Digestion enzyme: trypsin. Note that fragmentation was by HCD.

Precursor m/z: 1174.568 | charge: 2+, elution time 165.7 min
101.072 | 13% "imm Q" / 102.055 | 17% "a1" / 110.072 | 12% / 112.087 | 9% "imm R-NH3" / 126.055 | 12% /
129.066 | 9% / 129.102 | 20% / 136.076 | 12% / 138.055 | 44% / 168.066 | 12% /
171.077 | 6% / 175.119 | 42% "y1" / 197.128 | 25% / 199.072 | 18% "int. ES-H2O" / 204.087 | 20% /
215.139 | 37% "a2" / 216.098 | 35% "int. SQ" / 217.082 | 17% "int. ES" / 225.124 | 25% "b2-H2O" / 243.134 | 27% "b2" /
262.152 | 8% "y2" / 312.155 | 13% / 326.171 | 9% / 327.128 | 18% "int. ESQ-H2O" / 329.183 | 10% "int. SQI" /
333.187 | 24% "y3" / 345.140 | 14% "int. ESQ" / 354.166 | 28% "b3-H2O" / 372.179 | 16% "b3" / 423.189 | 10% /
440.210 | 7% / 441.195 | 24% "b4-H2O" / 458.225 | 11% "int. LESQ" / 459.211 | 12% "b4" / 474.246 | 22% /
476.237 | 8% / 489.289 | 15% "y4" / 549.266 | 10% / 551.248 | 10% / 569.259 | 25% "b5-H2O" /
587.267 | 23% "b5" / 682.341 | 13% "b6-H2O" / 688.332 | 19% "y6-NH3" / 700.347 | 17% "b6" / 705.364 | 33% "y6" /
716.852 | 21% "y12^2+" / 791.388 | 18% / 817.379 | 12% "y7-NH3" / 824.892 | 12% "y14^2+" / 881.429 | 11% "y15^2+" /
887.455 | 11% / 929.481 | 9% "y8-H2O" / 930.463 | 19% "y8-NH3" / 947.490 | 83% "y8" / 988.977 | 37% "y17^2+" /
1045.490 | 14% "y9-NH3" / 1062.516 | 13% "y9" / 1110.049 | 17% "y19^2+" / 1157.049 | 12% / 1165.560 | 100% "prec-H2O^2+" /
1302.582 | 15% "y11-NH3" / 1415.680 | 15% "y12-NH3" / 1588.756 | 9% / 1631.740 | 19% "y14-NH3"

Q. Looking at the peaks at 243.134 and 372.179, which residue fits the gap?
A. They sit 129.045 apart, and that matches glutamate (E) (residue mass 129.043).

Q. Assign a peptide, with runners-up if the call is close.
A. ELESQISELQEDLESERASR
Confidence: 99%
Next best: nothing close